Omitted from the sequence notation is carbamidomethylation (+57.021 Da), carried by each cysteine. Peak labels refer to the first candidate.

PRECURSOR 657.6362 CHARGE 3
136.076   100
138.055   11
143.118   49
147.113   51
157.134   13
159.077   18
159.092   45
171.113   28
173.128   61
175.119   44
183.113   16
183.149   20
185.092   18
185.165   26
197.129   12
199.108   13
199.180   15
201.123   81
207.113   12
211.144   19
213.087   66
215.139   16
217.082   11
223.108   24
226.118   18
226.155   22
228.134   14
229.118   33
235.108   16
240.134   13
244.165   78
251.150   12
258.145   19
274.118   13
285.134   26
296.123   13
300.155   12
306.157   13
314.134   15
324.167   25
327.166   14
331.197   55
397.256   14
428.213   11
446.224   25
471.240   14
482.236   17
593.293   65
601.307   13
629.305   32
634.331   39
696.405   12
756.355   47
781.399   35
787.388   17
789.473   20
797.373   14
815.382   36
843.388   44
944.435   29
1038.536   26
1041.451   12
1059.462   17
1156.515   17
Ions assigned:
Y immonium: 136.076
y2: 244.165
int(PD): 213.087
y5: 593.293
y3: 331.197
y1: 147.113
y6: 756.355
W immonium: 159.092
y7: 843.388
b7: 815.382
b6: 629.305
y8: 944.435
int(HF): 285.134
y4: 446.224
int(SVH): 324.167
y2-H2O: 226.155
b2: 159.077
int(SP): 185.092
y10: 1156.515
a7: 787.388
y9: 1059.462
b5: 482.236
int(PDT): 314.134
b4-H2O: 327.166
b7-H2O: 797.373
a6: 601.307
int(PDT-H2O): 296.123
int(SVH-H2O): 306.157
y9-H2O: 1041.451
int(DT): 217.082
y4-H2O: 428.213
Putative peptide: GTSVHFWPDTSYFDSPK, 0.99
Formula: C92H123N21O28; Calculated monoisotopic mass: 1969.8846 Da; Bond coverage: 13 of 16; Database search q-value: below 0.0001; From protein: DNA topoisomerase 4 subunit B (parE, B6ELZ1); Protein positions: 162-178; Species: Aliivibrio salmonicida

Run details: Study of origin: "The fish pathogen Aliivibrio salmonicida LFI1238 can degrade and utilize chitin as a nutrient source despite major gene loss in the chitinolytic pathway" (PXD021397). The sample under study is from Aliivibrio salmonicida LFI1238. The peptides come from proteins digested with trypsin. The peptide ions were fragmented by HCD; the mass spectrometer was Q Exactive.